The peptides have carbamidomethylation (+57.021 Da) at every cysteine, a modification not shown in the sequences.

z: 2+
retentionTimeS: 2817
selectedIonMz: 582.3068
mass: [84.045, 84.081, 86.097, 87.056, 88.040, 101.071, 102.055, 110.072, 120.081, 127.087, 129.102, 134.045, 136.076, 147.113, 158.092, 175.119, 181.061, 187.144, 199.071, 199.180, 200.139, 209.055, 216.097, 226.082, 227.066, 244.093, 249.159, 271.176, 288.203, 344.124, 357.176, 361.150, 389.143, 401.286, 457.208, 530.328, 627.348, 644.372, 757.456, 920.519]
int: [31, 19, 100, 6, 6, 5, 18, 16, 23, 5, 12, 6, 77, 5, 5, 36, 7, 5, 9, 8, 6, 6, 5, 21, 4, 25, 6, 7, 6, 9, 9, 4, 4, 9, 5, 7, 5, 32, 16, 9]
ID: ENYINELIR (99%)
Mods: none | Chemical formula: C51H82N14O17 | Mass error: +0.7 ppm | Intensity explained: 73%
Identified fragments:
y1	175.119
y2	288.203
y3	401.286
y4	530.328
y5	644.372
y6	757.456
y7	920.519
b2	244.093
y1-NH3	158.092
y2-NH3	271.176
y5-NH3	627.348
b2-H2O	226.082
b2-NH3	227.066
b3-H2O	389.143
a1	102.055
a2	216.097
internal INE	357.176
immonium E-H2O	84.045
immonium L/I	86.097
immonium N	87.056
immonium Y	136.076

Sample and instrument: Proteins were cut into peptides with trypsin. Precursor fragmentation: HCD.